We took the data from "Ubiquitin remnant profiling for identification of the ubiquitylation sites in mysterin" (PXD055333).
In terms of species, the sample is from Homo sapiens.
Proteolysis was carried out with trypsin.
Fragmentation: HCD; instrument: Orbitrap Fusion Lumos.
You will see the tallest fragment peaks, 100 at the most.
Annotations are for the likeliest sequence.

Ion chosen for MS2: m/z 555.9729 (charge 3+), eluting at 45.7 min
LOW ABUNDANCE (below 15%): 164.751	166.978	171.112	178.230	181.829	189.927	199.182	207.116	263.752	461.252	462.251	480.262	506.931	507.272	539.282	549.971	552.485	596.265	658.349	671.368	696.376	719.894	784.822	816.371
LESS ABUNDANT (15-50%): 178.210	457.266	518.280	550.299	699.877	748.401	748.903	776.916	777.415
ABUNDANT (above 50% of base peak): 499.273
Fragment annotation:
171.112 → b2+
457.266 → y8++
499.273 → y13+++
518.280 → y14+++
549.971 → prec-H2O+++
550.299 → y10++
658.349 → y6+
671.368 → y11++
699.877 → y12++
748.401 → y13++
748.903 → y13++ iso1
776.916 → y14++
777.415 → y14++ iso1
Candidate: LGPGK(+114.04)GEVRPELGSR
Certainty: confident, 99%
Other contenders: n/a
Chemical formula: C70H120N24O23; Monoisotopic mass: 1664.8958 Da; Error: +0.6 ppm; Bonds covered: 7 of 14; Organism: Homo sapiens; Neutral mass: 1664.897 Da; Residues the ladder does not order: G6-E7, V8-R9, P10-R15